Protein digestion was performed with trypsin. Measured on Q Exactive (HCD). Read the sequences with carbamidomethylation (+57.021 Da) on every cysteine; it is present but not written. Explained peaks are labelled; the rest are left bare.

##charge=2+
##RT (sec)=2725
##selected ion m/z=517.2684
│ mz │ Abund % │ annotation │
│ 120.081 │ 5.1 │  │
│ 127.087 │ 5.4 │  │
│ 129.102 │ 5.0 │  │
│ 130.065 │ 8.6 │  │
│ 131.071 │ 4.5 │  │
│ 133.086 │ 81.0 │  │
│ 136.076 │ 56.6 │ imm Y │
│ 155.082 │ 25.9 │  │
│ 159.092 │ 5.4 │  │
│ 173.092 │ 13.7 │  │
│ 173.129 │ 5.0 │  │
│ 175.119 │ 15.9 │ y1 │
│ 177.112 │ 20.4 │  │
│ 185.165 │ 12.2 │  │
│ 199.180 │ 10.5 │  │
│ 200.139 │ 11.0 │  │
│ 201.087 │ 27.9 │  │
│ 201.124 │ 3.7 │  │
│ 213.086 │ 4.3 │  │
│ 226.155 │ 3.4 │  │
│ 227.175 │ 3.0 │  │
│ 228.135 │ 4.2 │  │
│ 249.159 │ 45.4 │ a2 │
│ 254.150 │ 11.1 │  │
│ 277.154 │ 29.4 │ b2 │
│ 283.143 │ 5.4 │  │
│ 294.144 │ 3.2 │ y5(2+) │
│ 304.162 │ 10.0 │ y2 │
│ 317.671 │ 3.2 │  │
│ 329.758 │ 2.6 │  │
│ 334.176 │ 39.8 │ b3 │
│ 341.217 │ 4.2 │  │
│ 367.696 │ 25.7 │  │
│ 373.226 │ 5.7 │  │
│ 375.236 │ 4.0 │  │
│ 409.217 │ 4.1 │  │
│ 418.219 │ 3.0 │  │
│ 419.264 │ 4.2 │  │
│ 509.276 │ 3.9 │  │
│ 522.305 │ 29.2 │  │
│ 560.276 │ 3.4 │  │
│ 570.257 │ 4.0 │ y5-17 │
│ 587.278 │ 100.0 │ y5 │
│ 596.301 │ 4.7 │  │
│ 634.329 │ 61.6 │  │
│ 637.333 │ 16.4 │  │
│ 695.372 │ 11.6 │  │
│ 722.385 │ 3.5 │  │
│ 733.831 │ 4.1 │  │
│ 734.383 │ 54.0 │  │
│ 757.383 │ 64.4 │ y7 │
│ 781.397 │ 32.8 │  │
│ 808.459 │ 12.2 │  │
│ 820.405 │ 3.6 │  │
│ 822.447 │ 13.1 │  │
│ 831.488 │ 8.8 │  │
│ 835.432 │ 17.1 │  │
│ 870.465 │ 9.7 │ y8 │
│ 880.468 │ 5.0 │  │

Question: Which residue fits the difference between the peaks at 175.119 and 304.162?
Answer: It works out to 129.043, which fits glutamate (E) (residue mass 129.043).

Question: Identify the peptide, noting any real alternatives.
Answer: YLGIPGEER 98%

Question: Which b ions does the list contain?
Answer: b2 and b3.

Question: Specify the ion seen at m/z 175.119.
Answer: What appears at m/z 175.119 is y1, namely the last residue (R), charge 1+.

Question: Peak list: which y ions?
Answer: y1, y2, y5, y7 and y8.

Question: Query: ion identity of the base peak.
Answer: The ion y5 accounts for m/z 587.278: the last 5 residues (PGEER), charge 1+.